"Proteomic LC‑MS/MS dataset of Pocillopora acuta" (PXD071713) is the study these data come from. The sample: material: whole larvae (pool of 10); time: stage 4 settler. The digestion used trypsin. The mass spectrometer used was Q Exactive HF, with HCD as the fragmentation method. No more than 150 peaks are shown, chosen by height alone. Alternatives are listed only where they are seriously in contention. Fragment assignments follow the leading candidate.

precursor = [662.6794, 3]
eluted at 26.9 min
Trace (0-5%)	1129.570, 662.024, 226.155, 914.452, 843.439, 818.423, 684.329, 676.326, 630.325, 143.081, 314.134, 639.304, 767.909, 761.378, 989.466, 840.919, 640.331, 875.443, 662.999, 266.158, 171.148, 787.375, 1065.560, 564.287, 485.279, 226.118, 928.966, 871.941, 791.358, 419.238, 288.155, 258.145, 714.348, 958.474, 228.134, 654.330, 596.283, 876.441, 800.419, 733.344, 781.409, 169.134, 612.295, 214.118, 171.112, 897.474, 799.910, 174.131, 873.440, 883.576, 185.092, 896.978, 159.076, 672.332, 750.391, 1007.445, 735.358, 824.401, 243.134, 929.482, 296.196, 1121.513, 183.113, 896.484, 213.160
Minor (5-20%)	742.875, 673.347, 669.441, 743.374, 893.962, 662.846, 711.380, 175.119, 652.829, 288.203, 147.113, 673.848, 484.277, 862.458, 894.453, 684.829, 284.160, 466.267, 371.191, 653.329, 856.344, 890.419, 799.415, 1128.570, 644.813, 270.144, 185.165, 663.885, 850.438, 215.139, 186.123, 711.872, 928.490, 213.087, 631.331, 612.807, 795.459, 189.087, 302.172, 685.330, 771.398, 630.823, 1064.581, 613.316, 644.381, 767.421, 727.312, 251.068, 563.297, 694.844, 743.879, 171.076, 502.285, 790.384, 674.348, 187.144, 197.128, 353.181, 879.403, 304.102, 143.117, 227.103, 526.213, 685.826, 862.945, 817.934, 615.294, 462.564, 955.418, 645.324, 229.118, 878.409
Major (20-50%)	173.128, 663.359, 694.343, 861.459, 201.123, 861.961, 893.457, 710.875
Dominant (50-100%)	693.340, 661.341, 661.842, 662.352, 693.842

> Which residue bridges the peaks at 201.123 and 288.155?
The residue mass of serine (S) is 87.032, which matches the gap of 87.032.

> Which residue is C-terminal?
Arginine (R).

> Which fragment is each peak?
ion	m/z
y1 +R	175.12
y3 +PF	419.24
y10^2	596.28
y11^2 +P	644.81
y12^2 +P	693.34
y13^2 +V	742.88
y14^2 +L	799.42
y16^2 +ST	893.46
b2 +TV	201.12
b3 +S	288.16
b5 +TL	502.29
b8 +VPP	795.46
y10-64^2	564.29
y12-64^2	661.34
y12-18^2	684.33
y12-17^2	684.83
y13-64^2	710.88
y14-64^2	767.42
y16-64^2	861.46
b2-18	183.11
b3-18	270.14
b4-18	371.19
b5-18	484.28
a2	173.13
int(STL-18)	284.16
int(STL)	302.17
a2 13C	174.13
b5-18 13C	485.28
y12-64^2 13C	661.84
y12-17^2 13C	685.33
y12-17^2 13C2	685.83
y12^2 13C	693.84
y12^2 13C2	694.34
y12^2 13C3	694.84
y13-64^2 13C	711.38
y13^2 13C	743.37
y13^2 13C2	743.88
y14^2 13C	799.91
y14^2 13C2	800.42
y16-64^2 13C	861.96
y16-64^2 13C2	862.46
y16^2 13C	893.96

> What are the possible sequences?
TVSTLVPPSPGM(+15.99)NNRPFR [high, 98%]

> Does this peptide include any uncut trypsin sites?
No missed cleavages.

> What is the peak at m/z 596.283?
Ion: y10^2. m/z: 596.283. Corresponds to the last 10 residues (SPGMNNRPFR), charge 2+.

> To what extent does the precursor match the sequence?
m/z (calc) = 662.6790; error = +0.5 ppm.

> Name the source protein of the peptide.
Strictosidine synthase conserved region domain-containing protein (pdam_00012046, A0A3M6THT6, Pocillopora damicornis), residues 392 to 409 (shared; other genes: 1).